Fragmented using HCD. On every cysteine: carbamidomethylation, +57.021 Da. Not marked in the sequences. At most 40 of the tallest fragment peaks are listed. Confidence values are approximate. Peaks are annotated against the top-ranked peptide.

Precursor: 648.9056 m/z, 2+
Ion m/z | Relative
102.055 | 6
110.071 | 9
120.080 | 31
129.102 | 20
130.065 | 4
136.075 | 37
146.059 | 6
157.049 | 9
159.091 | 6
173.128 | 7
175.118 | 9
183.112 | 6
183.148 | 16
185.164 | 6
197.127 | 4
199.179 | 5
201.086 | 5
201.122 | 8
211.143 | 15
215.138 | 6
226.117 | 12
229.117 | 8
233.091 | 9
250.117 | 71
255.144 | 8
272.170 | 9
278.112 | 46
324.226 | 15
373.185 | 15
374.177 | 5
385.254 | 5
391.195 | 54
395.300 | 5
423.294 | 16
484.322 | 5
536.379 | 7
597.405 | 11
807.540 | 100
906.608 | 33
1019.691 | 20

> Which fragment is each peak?
136.075 is imm Y, 175.118 is y1, 183.148 is internal PI-CO, 197.127 is internal VP, 211.143 is internal PI, 250.117 is a2, 255.144 is y2-NH3, 272.170 is y2, 278.112 is b2, 324.226 is internal PIL, 373.185 is b3-H2O, 385.254 is y3, 391.195 is b3, 423.294 is internal IVPI, 484.322 is y4, 536.379 is internal PILVL, 597.405 is y5, 807.540 is y7, 906.608 is y8, 1019.691 is y9

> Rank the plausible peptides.
NYIVPILVLPR (very high)

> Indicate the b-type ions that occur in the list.
b2 and b3.